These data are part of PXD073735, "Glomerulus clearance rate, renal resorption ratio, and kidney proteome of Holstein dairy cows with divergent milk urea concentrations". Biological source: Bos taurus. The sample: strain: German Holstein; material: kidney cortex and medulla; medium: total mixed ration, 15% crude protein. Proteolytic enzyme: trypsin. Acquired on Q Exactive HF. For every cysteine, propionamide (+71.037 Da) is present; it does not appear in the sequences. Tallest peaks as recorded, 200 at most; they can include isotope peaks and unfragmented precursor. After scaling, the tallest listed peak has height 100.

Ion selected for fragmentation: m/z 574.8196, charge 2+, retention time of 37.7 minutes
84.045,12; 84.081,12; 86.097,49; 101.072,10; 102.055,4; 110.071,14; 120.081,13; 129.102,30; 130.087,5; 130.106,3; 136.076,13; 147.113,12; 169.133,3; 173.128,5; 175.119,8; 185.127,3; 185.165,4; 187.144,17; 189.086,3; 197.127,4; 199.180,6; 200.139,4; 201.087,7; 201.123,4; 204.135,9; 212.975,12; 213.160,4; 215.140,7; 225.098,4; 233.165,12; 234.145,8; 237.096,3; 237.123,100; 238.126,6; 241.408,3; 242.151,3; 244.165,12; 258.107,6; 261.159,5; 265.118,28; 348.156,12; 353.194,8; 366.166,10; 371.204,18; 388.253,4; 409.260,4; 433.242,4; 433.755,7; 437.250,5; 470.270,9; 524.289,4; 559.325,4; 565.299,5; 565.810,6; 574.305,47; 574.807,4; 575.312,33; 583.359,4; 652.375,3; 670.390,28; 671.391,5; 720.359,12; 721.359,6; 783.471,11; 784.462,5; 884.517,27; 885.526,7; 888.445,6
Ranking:
- TYTISIVHSK [99%]
Modified residues: none | Precursor mass error: +0.8 ppm | Bonds covered: 9 of 9 | Protein match: Glutamyl aminopeptidase (ENPEP, Q32LQ0) | Specificity: one end was not made by the enzyme | Order not shown by the fragments: none
Assigned peaks: y1+ +K (147.113), y2+ +S (234.145), y3+ +H (371.204), y4+ +V (470.270), y5+ +I (583.359), y6+ +S (670.390), y7+ +I (783.471), y8+ +T (884.517), y9++ +Y (524.289), b2+ +TY (265.118), b3+ +T (366.166), y1-H2O+ (129.102), y1-NH3+ (130.087), y3-H2O+ (353.194), y6-H2O+ (652.375), y8-H2O++ (433.755), b3-H2O+ (348.156), a2+ (237.123), precursor-H2O++ (565.810), IS-CO internal (173.128), IV-CO internal (185.165), TI-CO internal (187.144), TI-H2O internal (197.127), IS internal (201.123), IV internal (213.160), TI internal (215.140), HS internal (225.098), SIVH internal (437.250), immonium K-NH3 (84.081), immonium L/I (86.097), immonium H (110.071), immonium Y (136.076), y1-H2O+ M+1 (130.106), a2+ M+1 (238.126), y6+ M+1 (671.391), y8+ M+1 (885.526)